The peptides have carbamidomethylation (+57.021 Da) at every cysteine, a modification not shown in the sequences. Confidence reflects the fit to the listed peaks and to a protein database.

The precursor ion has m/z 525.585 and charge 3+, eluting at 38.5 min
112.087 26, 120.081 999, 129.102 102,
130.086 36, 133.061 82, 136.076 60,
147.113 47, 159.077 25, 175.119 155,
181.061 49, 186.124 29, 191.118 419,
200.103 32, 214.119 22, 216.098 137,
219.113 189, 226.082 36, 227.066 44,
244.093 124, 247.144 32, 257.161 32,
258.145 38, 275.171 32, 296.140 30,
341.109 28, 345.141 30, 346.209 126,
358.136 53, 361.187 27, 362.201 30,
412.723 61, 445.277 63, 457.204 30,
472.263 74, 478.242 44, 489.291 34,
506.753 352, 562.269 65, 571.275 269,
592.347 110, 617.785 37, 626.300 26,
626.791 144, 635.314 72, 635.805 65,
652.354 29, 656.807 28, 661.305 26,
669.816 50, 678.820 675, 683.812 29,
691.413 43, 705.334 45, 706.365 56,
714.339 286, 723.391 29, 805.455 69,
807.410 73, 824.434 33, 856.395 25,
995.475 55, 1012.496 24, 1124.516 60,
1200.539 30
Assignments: imm. R-NH3 (112.087), imm. F (120.081), imm. Y (136.076), internal AS (159.077), y1 (175.119), a2 (191.118), internal SQ (216.098), b2 (219.113), internal SQQ[+0.9840] (345.141), y6^2 (362.201), y7^2 (412.723), y4-NH3 (472.263), y8^2 (478.242), y4 (489.291), y9^2 (506.753), y10-H2O^2 (562.269), y10^2 (571.275), y11-H2O^2 (626.300), y11-NH3^2 (626.791), y5 (652.354), y12-H2O^2 (669.816), y12^2 (678.820), y13-H2O^2 (705.334), y6-NH3 (706.365), y13^2 (714.339), y6 (723.391), y7-NH3 (807.410), y7 (824.434), y9-NH3 (995.475), y9 (1012.496), y10-NH3 (1124.516)
Putative peptide: FASQQ[+0.9840]GMTAYGTRR
Est. probability: 99%
Modifications: deamidation on Q5
Formula: C66H103N21O22S
Share of listed intensity explained: 74%
Cleavages seen: 10 of 13
Organism: Homo sapiens

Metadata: The sample material stems from Homo sapiens. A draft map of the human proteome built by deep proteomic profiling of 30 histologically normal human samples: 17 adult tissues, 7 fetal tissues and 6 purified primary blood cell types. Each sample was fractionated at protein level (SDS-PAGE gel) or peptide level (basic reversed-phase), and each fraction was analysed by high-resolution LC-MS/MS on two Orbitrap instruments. Conditions of this sample: clinical group: histologically normal; time: adult; material: gallbladder; extract: basic reversed-phase peptide fractionation; method: basic reversed-phase fractionation, LTQ Orbitrap Elite; fraction: 06. Digestion of the proteins employed trypsin. Peptides were fragmented with HCD.